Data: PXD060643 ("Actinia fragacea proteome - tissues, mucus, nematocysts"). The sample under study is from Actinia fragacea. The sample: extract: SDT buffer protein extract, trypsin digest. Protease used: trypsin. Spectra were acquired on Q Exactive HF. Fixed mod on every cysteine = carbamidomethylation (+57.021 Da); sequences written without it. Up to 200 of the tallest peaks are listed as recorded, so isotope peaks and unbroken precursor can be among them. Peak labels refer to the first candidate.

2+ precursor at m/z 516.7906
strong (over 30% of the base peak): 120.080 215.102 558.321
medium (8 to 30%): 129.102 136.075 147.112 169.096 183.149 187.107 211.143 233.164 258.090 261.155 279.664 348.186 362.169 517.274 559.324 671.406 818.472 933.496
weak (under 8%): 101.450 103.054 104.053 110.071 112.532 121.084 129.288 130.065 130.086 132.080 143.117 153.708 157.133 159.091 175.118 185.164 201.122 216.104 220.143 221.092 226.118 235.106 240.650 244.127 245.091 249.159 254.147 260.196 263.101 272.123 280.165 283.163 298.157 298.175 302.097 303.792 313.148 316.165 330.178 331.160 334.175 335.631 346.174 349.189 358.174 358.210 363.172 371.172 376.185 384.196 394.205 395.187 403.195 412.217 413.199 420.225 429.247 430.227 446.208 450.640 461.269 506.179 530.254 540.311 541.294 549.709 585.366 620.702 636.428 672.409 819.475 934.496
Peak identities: 147.112 y(1), 261.155 y(2), 348.186 y(3), 461.269 y(4), 558.321 y(5), 279.664 y(5) 2+, 671.406 y(6), 818.472 y(7), 933.496 y(8), 215.102 b(2), 362.169 b(3), 129.102 y(1)-H2O, 130.086 y(1)-NH3, 244.127 y(2)-NH3, 330.178 y(3)-H2O, 331.160 y(3)-NH3, 540.311 y(5)-H2O, 541.294 y(5)-NH3, 187.107 a(2), 334.175 a(3), 183.149 internal LP-CO, 201.122 internal LS, 211.143 internal LP, 235.106 internal DF-CO, 263.101 internal DF, 280.165 internal PLS-H2O, 298.175 internal PLS, 358.210 internal FLP, 376.185 internal DFL, 412.217 internal PLSN, 120.080 imm. F, 121.084 imm. F iso1, 216.104 b(2) iso1, 349.189 y(3) iso1, 363.172 b(3) iso1, 559.324 y(5) iso1, 672.409 y(6) iso1, 819.475 y(7) iso1, 934.496 y(8) iso1
Match: VDFLPLSNK 0.99
Modifications: none
Calculated mass: 1031.5651 Da
Precursor mass error: +1.5 ppm
Explained intensity: 73%
Backbone bonds with an ion: 8 of 8
From protein: Propionyl-CoA carboxylase beta chain, mitochondrial (LOC116286817, A0A6P8H929)
Position in protein: 283-291
Neutral mass: 1031.567 Da
Residues whose order the peaks leave open: none